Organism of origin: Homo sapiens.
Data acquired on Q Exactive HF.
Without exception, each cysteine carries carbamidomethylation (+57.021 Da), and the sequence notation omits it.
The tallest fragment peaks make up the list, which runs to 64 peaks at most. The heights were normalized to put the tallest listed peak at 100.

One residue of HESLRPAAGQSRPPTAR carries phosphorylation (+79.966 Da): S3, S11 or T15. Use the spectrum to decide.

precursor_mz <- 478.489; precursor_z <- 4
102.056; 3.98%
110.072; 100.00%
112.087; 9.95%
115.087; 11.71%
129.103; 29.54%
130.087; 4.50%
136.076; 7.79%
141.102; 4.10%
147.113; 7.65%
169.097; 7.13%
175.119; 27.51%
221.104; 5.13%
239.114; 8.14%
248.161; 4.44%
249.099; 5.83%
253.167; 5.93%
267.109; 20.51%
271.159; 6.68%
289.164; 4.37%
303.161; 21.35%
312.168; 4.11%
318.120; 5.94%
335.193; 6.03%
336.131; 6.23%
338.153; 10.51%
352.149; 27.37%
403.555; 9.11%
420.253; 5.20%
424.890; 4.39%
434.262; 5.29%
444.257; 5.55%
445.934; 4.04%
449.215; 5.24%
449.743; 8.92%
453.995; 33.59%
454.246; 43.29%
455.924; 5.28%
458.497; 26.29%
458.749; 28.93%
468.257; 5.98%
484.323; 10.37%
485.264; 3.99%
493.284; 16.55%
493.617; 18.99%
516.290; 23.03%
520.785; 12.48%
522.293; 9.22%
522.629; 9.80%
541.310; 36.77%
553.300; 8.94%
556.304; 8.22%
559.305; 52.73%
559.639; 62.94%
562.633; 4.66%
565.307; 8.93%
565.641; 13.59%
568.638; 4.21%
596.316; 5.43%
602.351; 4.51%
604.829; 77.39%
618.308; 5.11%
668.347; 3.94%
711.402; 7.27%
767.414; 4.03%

When tested against b5^2+ at 352.149, y14^3+ at 493.284 and y12^2+ at 604.829, the placement at S3 holds and the placement at S11 does not. Fits S3, not T15: b5^2+ at 352.149, y5 at 541.310 and y12^2+ at 604.829. Position of the modification: S3. Written out: HES(+79.97)LRPAAGQSRPPTAR.

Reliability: secure
Annotated peaks:
102.06: imm(E)
110.07: imm(H)
112.09: imm(R-17)
141.10: int. PA-28
169.10: int. PA
175.12: y1
239.11: a2
249.10: b2-18
267.11: b2
271.16: y5^2+
303.16: b5-98^2+
336.13: b3-98
352.15: b5^2+
403.56: y12^3+
444.26: y4
449.22: b4-98
454.00: prec-98^4+
454.25: prec-98^4+ M+1
485.26: y9^2+
493.28: y14^3+
493.62: y14^3+ M+1
520.79: y10^2+
541.31: y5
556.30: y11^2+
596.32: y12-17^2+
604.83: y12^2+
767.41: y7-17